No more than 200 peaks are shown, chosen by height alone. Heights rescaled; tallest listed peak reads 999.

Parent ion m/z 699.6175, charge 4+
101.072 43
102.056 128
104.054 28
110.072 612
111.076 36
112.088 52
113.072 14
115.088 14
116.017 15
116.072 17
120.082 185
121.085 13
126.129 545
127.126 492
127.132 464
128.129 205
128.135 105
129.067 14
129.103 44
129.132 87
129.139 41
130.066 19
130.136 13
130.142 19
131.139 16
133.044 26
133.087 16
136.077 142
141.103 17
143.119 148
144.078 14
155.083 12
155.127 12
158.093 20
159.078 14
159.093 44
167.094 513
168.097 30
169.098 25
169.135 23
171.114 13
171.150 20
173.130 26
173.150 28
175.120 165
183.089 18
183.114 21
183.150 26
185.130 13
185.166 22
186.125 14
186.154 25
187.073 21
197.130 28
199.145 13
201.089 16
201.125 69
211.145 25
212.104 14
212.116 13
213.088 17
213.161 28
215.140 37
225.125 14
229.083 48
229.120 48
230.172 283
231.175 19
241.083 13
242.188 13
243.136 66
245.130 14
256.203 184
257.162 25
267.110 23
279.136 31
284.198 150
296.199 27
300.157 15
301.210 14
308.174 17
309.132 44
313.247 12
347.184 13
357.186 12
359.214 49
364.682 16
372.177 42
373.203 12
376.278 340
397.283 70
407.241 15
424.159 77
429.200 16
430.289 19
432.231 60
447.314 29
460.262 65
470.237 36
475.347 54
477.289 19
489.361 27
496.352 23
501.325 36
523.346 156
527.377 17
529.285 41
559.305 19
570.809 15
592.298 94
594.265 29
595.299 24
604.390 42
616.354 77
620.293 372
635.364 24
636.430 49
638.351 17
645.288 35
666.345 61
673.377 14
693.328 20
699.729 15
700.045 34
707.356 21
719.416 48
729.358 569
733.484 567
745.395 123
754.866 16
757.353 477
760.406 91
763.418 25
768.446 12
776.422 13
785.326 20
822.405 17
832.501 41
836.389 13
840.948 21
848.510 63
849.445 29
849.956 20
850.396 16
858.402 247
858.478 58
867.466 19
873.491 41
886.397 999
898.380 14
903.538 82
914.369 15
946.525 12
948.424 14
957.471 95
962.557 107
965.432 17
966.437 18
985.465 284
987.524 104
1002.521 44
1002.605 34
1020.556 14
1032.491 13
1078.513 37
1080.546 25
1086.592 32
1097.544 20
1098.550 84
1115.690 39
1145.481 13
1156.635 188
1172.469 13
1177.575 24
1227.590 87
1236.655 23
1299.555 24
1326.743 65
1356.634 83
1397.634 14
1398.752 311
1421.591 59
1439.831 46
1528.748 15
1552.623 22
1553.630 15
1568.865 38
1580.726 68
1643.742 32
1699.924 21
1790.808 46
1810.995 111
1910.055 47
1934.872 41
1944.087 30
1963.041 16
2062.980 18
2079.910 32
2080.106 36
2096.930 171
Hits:
* [TMT6plex]-ETC[Carbamidomethyl]HEVLEELGLH[Carbamidomethyl]NDPLFK[TMT6plex], fairly high, 90%
Elemental formula: C118[13C]8H197N29[15N]2O38S
Precursor error: +1.5 ppm
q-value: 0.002
Protein: Citrate synthase (cisY, Q0K8G2)
Residues: 325-343
Protein's organism: Cupriavidus necator
Precursor neutral mass: 2794.441 Da
Ions assigned: b5 = 886.397; Imm-H = 110.072; a4 = 729.358; y4 = 733.484; reporter = 126.129; reporter = 127.126; b4 = 757.353; reporter = 127.132; b3 = 620.293; y1 = 376.278; b6 = 985.465; cleaved tag = 230.172; a5 = 858.402; reporter = 128.129; y7 = 1156.635; Imm-F = 120.082; y2 = 523.346; int. LGL = 284.198; int. LG-CO = 143.119; Imm-E = 102.056; y13 = 1810.995; y6 = 962.557; reporter = 128.135; a6 = 957.471; a3 = 592.298; b8 = 1227.590; reporter = 129.132; b7 = 1098.550; b9 = 1356.634; int. H[Carbamidomethyl]ND = 424.159; int. EV-CO = 201.125; int. LE = 243.136; b2 = 460.262; y9 = 1326.743; y5 = 848.510; b1 = 359.214; y3 = 636.430; int. EV = 229.120; y14 = 1910.055; y10 = 1439.831; int. H[Carbamidomethyl]N = 309.132; int. LEE = 372.177; reporter = 129.139; y11 = 1568.865; int. LE-CO = 215.140; Imm-H M+1 = 111.076; int. VL = 213.161; Imm-C(cam) = 133.044; int. PL-CO = 183.150; int. PL = 211.145; b7-H2O = 1080.546; y8^2+ = 635.364; int. HE = 267.110; int. VL-CO = 185.166; y12-NH3^2+ = 840.948; reporter = 130.142; cleaved tag M+1 = 231.175; b15 = 2062.980; int. DP = 213.088; int. LH[Carbamidomethyl] = 308.174; int. EELG = 429.200; reporter = 131.139; b11-H2O^2+ = 754.866; int. ELG = 300.157; int. LE-H2O = 225.125; y11-NH3^2+ = 776.422; reporter = 130.136; Imm-F M+1 = 121.085; int. LG = 171.114; y14-H2O^2+ = 946.525

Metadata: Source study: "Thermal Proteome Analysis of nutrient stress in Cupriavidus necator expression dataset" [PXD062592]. Sample source (organism): Cupriavidus necator H16. Recorded for this sample: strain: H16; material: cells. Peptides were produced with trypsin as the protease. Acquired on Q Exactive. The peak lists were processed by MaxQuant, which moves fragments of known charge to their 1+ m/z.